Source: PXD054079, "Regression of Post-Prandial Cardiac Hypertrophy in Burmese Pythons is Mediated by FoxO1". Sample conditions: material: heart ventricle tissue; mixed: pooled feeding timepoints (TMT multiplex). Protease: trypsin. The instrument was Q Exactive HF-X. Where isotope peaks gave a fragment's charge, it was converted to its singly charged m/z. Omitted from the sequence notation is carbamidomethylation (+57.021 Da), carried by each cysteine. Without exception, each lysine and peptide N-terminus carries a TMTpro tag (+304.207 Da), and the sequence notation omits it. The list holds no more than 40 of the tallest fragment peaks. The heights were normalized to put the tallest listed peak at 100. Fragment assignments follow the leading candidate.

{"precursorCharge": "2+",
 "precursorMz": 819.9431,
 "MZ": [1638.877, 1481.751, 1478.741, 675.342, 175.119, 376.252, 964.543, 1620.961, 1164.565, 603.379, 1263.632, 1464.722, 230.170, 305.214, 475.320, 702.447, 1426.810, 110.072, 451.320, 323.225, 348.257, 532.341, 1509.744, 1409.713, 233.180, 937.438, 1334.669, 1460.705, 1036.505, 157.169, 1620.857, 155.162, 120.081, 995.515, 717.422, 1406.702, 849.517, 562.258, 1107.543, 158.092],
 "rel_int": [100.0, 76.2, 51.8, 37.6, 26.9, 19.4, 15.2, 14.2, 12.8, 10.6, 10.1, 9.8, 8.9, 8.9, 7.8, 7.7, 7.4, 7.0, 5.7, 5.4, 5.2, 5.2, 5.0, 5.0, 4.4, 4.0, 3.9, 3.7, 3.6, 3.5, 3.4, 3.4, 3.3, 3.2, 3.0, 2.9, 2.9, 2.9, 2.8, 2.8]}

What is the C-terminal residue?
R, that is, arginine.

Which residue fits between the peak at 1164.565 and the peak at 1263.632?
gap=99.067; residue=valine (V); residue mass=99.068

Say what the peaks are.
y1 (175.119), y5 (562.258), y6 (675.342), y8 (937.438), y9 (1036.505), y10 (1107.543), y11 (1164.565), y12 (1263.632), b1 (376.252), b2 (475.320), b3 (532.341), b4 (603.379), b5 (702.447), b6 (849.517), b7 (964.543), y1-NH3 (158.092), a1 (348.257), precursor (1638.877), Imm-F (120.081), cleaved tag (305.214)

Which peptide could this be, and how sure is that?
AVGAVFDISNADR
Confidence: secure
Runners-up: none

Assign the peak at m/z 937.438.
That peak, m/z 937.438, is y8: the last 8 residues (FDISNADR), charge 1+.

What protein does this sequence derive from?
Creatine kinase M-type (CKM, A0A9F2QYM1), residues 329 to 341.